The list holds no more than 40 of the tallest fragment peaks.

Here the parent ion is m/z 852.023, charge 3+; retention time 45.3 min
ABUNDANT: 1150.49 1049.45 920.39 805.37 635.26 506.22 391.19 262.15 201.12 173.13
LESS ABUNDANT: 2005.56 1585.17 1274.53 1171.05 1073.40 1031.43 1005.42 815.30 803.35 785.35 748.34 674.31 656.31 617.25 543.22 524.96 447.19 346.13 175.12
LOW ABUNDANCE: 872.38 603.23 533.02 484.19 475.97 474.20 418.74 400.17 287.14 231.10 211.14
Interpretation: TVMDGGLESDGPNMTEN(deam)GLEDESR
How sure: 99%
PTMs: deamidation on N17
Monoisotopic mass: 2553.0483 Da
Share of listed intensity explained: 89%
Backbone bonds with an ion: 15 of 23
Observed mass: 2553.047 Da
Order not fixed by the main ion series: T1-V2, M3-D4, G5-L7, S9-D10, G11-M14
Assigned peaks:
- 805.37: y7+
- 920.39: y8+
- 635.26: y5+
- 173.13: a2+
- 506.22: y4+
- 201.12: b2+
- 262.15: y2+
- 1049.45: y9+
- 1150.49: y10+
- 391.19: y3+
- 803.35: b8+
- 748.34: y6+
- 617.25: y5-H2O+
- 674.31: b7+
- 785.35: b8-H2O+
- 1005.42: b10+
- 656.31: b7-H2O+
- 543.22: b6-H2O+
- 447.19: b4+
- 175.12: y1+
- 1031.43: y9-H2O+
- 346.13: internal TEN(deam)
- 400.17: internal GPNM
- 872.38: b9-H2O+
- 231.10: internal TE

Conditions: Source organism: Homo sapiens. Protease: trypsin. MS/MS fragmentation: HCD.